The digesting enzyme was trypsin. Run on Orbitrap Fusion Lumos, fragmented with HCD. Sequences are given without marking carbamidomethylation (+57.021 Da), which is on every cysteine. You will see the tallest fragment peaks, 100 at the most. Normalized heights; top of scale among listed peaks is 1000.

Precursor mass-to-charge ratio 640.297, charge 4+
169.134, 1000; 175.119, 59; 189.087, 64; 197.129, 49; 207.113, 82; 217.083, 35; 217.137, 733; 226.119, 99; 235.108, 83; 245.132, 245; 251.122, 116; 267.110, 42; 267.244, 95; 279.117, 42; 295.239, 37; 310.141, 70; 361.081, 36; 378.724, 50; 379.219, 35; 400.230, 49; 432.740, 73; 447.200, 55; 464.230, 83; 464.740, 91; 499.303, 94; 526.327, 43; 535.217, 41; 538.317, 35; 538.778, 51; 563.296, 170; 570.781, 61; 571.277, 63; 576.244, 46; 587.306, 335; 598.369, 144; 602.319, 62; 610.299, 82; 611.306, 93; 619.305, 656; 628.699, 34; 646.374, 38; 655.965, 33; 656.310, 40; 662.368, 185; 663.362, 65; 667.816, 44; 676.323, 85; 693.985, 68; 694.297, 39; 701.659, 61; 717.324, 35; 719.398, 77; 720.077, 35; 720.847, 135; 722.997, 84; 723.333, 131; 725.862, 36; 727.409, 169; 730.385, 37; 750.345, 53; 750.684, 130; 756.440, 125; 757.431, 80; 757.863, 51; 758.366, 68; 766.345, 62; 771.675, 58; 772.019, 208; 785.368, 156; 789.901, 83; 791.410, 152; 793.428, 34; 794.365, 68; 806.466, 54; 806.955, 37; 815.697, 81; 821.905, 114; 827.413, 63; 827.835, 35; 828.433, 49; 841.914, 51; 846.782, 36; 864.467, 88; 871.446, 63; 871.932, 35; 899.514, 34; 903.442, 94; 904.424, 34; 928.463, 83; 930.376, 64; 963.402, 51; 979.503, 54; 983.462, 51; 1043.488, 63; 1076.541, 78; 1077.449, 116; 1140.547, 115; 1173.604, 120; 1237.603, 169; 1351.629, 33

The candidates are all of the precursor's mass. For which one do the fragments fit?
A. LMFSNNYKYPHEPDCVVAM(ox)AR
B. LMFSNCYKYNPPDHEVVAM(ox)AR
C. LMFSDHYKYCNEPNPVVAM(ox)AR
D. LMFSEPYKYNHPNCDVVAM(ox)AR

B, i.e. LMFSNCYKYNPPDHEVVAM(ox)AR. b and y ions with a match: 12 for A, 25 for B, 10 for C and 10 for D.

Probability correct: 0.99
Fragment annotation:
- y1 +R, 175.119
- y4 +AM(ox)A, 464.230
- y5 +V, 563.296
- y6 +V, 662.368
- y7 +E, 791.410
- y8 +H, 928.463
- y8^2+, 464.740
- y9 +D, 1043.488
- y10 +P, 1140.547
- y10^2+, 570.781
- y11 +P, 1237.603
- y11^2+, 619.305
- y12 +N, 1351.629
- y12^2+, 676.323
- y13^2+ +Y, 757.863
- y14^2+ +K, 821.905
- y15^2+ +Y, 903.442
- y16^2+ +C, 983.462
- y16^3+, 655.965
- y17^3+ +N, 693.985
- y18^3+ +S, 722.997
- y19^3+ +F, 772.019
- y20^3+ +M, 815.697
- b2 +LM, 245.132
- b19^3+, 771.675
- y4-CH4SO, 400.230
- y4-NH3, 447.200
- y5-CH4SO, 499.303
- y6-CH4SO, 598.369
- y7-CH4SO, 727.409
- y8-CH4SO, 864.467
- y8-CH4SO^2+, 432.740
- y9-CH4SO, 979.503
- y10-CH4SO^2+, 538.778
- y11-CH4SO, 1173.604
- y11-CH4SO^2+, 587.306
- y11-H2O^2+, 610.299
- y12-NH3^2+, 667.816
- y13-CH4SO^2+, 725.862
- y14-CH4SO^2+, 789.901
- b5-NH3, 576.244
- a2, 217.137
- internal FS-CO, 207.113
- internal FS, 235.108
- internal MF-CO, 251.122
- internal HE, 267.110
- internal MF, 279.117
- internal PPD, 310.141
- y10^2+ isotope, 571.277
- y18^3+ isotope, 723.333
- y13^2+ isotope, 758.366